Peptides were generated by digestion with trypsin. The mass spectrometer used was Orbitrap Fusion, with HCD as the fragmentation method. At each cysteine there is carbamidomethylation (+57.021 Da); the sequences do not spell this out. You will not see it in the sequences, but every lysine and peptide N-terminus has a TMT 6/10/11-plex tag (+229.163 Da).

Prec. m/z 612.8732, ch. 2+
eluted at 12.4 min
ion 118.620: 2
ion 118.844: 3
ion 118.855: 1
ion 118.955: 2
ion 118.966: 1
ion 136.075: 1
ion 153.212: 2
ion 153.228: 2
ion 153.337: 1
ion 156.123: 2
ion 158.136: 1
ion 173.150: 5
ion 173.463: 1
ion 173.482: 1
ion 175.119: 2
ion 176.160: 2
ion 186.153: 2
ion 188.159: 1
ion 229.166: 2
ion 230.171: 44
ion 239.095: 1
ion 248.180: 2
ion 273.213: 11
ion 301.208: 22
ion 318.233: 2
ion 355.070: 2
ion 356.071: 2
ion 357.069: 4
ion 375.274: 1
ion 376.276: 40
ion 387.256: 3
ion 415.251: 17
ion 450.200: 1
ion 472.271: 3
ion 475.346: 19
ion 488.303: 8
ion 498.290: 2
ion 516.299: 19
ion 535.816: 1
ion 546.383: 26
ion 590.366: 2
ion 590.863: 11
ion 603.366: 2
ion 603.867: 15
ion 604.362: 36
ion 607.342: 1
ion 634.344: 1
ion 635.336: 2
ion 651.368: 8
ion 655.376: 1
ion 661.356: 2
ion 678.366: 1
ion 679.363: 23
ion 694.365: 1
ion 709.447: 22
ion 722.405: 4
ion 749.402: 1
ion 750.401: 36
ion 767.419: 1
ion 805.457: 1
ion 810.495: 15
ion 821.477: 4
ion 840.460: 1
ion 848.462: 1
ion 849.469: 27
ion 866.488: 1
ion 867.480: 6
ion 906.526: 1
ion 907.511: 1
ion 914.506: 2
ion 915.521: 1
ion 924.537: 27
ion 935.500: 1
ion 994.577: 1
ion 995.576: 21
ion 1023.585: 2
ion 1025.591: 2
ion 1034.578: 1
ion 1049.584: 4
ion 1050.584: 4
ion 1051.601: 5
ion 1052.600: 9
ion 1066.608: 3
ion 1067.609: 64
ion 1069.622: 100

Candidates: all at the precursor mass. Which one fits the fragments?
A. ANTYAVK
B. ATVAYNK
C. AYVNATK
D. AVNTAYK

(A)
Totals of matched b and y ions: 12 for A, 4 for B, 4 for C and 4 for D.

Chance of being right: 0.99
Matched peaks: 230.171 = tag ion | 376.276 = y(1) | 750.401 = b(5) | 604.362 = precursor-NH3++ | 849.469 = b(6) | 924.537 = y(6) | 546.383 = y(3) | 679.363 = b(4) | 301.208 = b(1) | 709.447 = y(4) | 516.299 = b(3) | 475.346 = y(2) | 415.251 = b(2) | 603.867 = precursor-H2O++ | 810.495 = y(5) | 273.213 = a(1) | 651.368 = a(4) | 488.303 = a(3) | 821.477 = a(6) | 722.405 = a(5) | 387.256 = a(2) | 661.356 = b(4)-H2O | 498.290 = b(3)-H2O | 136.075 = immonium Y | 907.511 = y(6)-NH3 | 450.200 = internal NTYA | 906.526 = y(6)-H2O